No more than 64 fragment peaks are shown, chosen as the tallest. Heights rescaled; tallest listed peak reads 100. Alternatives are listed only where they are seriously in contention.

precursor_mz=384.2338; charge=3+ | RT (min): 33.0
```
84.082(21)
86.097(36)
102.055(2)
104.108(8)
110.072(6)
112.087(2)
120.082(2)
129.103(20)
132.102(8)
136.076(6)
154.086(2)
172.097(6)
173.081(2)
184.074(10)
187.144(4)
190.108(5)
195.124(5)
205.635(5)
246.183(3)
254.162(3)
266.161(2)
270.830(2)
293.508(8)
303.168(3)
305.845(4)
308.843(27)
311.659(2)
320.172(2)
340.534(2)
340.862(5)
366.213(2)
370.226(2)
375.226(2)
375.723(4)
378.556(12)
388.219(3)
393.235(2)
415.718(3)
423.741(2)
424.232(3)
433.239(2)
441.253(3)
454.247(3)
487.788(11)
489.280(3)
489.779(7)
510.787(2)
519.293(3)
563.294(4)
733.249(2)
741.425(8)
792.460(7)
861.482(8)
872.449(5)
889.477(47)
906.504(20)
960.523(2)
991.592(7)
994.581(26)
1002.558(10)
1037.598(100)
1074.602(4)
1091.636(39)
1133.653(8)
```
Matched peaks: 132.102 [y1 +L], 741.425 [y6], 994.581 [y8 +PR], 254.162 [b2 +RP], 205.635 [b3^2 +R], 792.460 [b6 +PER], 906.504 [b7 +N], 489.280 [y8-NH3^2], 393.235 [b3-NH3], 388.219 [b6-NH3^2], 889.477 [b7-NH3], 1002.558 [b8-NH3], 378.556 [parent-NH3^3], 86.097 [imm(L/I)], 102.055 [imm(E)], 112.087 [imm(R-NH3)]
Best candidate: RPRPERNIL
Assignment confidence: very high
PTMs: none
Calculated mass: 1149.6731 Da
Precursor mass error: +5.6 ppm
Cleavages seen: 6 of 8
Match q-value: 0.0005
Protein match: Zinc finger protein 407 (ZNF407, Q9C0G0)
Species: Homo sapiens
Order taken from the database: P4-R6

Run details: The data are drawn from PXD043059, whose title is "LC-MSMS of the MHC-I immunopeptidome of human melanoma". The sample comes from Homo sapiens. Measurement was carried out with no protease digestion. MS used: orbitrap.